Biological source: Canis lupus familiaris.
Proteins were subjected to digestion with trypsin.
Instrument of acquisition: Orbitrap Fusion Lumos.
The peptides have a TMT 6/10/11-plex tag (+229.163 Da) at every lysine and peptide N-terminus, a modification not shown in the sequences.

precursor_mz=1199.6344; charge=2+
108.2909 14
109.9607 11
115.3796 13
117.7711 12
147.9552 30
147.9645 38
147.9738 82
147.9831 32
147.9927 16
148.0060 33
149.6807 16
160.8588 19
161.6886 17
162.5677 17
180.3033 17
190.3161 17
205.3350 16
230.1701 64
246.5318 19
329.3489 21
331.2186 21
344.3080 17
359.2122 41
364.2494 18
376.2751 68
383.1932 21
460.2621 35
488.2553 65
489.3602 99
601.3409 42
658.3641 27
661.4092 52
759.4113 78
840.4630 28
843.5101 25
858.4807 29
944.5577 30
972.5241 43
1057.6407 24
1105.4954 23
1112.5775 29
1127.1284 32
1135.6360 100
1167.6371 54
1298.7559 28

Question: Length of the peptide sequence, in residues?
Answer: The peptide has 18 residues.

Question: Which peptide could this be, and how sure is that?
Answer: EELGTVNGM(ox)TITM(ox)VGDLK - 99%

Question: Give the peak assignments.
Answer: cleaved tag (230.1701) | a1 (331.2186) | b1 (359.2122) | y1 (376.2751) | a2 (460.2621) | b2 (488.2553) | y2 (489.3602) | b3 (601.3409) | b4 (658.3641) | y4 (661.4092) | b5 (759.4113) | b6-H2O (840.4630) | y6-CH4SO (843.5101) | b6 (858.4807) | y7-CH4SO (944.5577) | b7 (972.5241) | y8-CH4SO (1057.6407) | b9-CH4SO (1112.5775) | parent-CH4SO++ (1167.6371)

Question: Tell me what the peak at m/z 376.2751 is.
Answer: Peak m/z 376.2751 -> y1: the last residue (K), charge 1+.

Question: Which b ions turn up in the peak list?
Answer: b1, b2, b3, b4, b5, b6 and b7.

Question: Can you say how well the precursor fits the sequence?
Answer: The error is +0.2 ppm relative to the theoretical m/z of 1199.6341.

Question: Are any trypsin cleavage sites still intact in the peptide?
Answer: Count: 0.